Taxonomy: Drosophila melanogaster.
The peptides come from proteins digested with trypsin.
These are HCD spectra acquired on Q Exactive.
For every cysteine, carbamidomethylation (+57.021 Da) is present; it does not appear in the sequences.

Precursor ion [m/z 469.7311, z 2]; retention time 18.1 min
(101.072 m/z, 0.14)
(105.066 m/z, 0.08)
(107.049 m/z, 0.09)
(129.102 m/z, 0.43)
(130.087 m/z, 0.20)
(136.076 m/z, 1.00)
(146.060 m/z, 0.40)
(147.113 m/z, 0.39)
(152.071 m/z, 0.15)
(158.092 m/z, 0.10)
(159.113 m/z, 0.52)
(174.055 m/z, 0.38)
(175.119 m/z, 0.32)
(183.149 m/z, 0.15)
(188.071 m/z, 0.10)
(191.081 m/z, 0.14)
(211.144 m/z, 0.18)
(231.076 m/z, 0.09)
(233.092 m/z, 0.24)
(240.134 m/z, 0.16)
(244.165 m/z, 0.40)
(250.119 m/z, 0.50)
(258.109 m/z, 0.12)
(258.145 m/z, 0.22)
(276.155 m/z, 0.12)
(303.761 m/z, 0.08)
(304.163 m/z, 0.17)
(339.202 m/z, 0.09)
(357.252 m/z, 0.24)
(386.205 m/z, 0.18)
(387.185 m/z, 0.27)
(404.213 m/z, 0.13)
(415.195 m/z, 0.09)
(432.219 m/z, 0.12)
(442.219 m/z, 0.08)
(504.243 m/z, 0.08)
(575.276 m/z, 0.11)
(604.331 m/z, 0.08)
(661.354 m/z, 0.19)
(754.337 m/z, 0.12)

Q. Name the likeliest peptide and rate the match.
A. NYGSIQEK - very strong, 99%

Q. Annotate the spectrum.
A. 101.072 = imm(Q); 129.102 = y1-H2O; 130.087 = y1-NH3; 136.076 = imm(Y); 147.113 = y1; 250.119 = a2; 258.145 = y2-H2O; 276.155 = y2; 386.205 = y3-H2O; 387.185 = y3-NH3; 404.213 = y3; 604.331 = y5; 661.354 = y6